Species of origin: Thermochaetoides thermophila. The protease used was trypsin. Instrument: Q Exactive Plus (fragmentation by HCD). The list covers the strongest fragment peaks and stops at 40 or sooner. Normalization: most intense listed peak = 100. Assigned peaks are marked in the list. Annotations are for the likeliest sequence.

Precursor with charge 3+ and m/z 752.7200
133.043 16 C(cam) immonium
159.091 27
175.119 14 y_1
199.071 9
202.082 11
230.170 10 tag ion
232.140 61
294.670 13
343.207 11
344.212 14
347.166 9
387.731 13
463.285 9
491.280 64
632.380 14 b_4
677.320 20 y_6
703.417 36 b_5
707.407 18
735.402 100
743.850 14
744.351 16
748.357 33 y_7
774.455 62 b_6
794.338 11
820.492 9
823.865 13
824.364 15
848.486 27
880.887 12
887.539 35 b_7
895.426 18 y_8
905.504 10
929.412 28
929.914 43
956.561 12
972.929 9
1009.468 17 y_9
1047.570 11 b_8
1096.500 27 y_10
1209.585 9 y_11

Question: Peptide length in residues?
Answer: Number of residues: 19.

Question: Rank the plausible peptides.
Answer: [TMT6plex]-STLTAALC[Carbamidomethyl]LSNFASQASER, 99%

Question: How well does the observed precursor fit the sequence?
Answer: The calculated m/z equals 752.7212; accordingly, the error equals -1.6 ppm.

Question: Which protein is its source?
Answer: ARP2/3 complex 20 kDa subunit-like protein (CTHT_0011590, G0S0X6, Chaetomium thermophilum), residues 14 to 32.

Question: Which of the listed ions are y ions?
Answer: y1, y6, y7, y8, y9, y10 and y11.

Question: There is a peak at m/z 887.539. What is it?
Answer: The annotation at m/z 887.539 is b_7, which stands for the first 7 residues (STLTAAL), charge 1+.